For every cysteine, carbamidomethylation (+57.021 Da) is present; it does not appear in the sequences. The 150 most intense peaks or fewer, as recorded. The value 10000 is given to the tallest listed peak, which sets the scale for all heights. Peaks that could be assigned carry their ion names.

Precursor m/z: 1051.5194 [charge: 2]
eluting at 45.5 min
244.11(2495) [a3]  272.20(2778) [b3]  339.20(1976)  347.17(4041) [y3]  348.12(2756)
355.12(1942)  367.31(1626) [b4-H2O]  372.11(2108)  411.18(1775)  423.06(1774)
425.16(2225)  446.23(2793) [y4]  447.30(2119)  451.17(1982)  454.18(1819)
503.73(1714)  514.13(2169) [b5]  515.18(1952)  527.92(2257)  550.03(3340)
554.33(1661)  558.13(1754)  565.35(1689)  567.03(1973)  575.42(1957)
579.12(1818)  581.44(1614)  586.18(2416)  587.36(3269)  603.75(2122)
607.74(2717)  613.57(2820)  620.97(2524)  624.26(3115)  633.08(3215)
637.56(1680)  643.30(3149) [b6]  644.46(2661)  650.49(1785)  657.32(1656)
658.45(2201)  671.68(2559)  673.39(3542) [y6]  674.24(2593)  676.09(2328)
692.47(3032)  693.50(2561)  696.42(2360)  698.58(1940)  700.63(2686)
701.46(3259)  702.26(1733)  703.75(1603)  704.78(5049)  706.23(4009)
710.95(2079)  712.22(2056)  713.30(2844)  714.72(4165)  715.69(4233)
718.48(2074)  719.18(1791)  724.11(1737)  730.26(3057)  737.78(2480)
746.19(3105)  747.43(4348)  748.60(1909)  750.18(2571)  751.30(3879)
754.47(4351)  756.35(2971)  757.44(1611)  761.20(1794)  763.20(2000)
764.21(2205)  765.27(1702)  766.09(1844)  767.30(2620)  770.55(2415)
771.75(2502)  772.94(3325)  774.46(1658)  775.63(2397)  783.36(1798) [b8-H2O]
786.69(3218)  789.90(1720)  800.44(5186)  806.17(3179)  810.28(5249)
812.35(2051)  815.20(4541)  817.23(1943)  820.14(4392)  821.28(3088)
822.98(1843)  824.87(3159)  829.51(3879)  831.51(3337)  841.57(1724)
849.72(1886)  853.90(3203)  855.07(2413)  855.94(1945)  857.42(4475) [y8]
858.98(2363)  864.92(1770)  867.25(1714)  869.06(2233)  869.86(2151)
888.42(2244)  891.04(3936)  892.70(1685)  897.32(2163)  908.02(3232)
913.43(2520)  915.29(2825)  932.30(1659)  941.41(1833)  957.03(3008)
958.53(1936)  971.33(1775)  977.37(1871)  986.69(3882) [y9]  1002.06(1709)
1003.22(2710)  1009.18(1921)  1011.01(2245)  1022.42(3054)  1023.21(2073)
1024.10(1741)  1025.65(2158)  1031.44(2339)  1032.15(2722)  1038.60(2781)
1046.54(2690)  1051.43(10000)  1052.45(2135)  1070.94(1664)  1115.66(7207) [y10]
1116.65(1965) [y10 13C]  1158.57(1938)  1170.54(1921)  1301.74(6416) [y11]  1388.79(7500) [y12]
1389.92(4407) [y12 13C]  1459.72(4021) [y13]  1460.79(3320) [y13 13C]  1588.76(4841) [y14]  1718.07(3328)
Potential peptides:
1. N[+0.9840]GVLEEASWEEALNLVAEK, 95%
PTMs: deamidation on N1
Elemental formula: C92H144N22O34
Calculated monoisotopic mass: 2101.0215 Da
Error: +1.3 ppm
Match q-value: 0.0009
Neutral mass: 2101.024 Da
Order taken from the database: N1-V3, L4-E5, A12-L13, N14-L15, A17-K19

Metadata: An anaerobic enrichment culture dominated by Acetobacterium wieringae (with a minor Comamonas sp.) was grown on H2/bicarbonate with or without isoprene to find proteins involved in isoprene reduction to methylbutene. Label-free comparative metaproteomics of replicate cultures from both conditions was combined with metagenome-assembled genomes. The protein sample was treated with trypsin for digestion. Instrument and fragmentation method: Orbitrap Fusion Lumos, HCD. Fragment tolerance: 0.5 m/z.